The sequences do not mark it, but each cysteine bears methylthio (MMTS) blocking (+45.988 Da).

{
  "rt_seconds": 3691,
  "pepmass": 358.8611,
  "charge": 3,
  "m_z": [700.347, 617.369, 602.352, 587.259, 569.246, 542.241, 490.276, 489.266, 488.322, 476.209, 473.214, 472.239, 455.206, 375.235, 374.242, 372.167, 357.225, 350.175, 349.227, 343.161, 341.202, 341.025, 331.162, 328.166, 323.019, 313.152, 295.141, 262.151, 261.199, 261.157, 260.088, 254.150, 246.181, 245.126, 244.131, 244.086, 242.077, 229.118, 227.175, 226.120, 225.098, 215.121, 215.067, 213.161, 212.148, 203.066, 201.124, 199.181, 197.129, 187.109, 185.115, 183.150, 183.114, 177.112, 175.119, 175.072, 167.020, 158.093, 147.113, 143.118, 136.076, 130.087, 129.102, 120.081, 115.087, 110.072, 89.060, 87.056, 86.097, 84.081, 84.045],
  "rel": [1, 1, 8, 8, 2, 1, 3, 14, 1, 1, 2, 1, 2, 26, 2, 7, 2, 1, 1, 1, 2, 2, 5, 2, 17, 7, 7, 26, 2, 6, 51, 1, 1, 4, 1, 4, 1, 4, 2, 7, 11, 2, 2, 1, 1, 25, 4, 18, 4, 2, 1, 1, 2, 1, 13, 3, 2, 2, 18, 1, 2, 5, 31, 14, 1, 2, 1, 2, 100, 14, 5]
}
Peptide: SHFTNIISR (confident, 99%)
PTMs: none | Bonds covered: 7 of 8 | Residues whose order the peaks leave open: S1-H2
Labelled peaks: 86.097 [imm L/I], 375.235 [y3], 262.151 [y2], 199.181 [II-28 internal], 120.081 [imm F], 175.119 [y1], 225.098 [b2], 587.259 [b5], 372.167 [b3], 201.124 [IS internal], 245.126 [y2-17], 87.056 [imm N], 569.246 [b5-18], 455.206 [b4-18], 357.225 [y3-18], 158.093 [y1-17], 227.175 [II internal], 473.214 [b4], 110.072 [imm H], 183.114 [IS-18 internal], 488.322 [y4], 700.347 [b6]

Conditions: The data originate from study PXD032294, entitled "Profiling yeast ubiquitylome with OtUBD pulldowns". The material is from Saccharomyces cerevisiae. Sample conditions: material: whole cell lysate, affinity pulldown eluate; medium: YPD; time: mid-exponential phase. The peptides come from proteins digested with trypsin. Source instrument: Q Exactive.